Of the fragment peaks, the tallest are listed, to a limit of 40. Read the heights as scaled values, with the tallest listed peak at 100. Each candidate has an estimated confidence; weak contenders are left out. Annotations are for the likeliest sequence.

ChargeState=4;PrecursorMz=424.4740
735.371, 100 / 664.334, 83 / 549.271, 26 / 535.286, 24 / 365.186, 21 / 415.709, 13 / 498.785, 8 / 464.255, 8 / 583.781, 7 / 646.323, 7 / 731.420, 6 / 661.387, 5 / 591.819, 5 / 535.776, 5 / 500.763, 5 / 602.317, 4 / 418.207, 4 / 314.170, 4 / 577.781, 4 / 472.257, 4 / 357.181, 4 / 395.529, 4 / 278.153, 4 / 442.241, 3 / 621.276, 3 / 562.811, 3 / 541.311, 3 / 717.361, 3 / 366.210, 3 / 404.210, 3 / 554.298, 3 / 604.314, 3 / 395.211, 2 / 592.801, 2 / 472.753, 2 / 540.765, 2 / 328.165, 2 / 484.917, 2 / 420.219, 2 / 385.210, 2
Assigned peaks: y6 = 621.276, y8(2+) = 418.207, y14(3+) = 484.917, b9-H2O(2+) = 472.257, b9-NH3(2+) = 472.753, precursor-NH3(4+) = 420.219
First choice: NKPHVNIGTIGHVDHG
Estimated probability: 0.35
Other possibilities: none in contention

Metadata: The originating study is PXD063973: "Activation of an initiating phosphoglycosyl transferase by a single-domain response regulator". The sample was sourced from Myxococcus xanthus DK 1622. Conditions of this sample: strain: DK1622 background; material: cells. The enzyme used for digestion was trypsin. Recorded with HCD fragmentation (instrument: Orbitrap Exploris 480).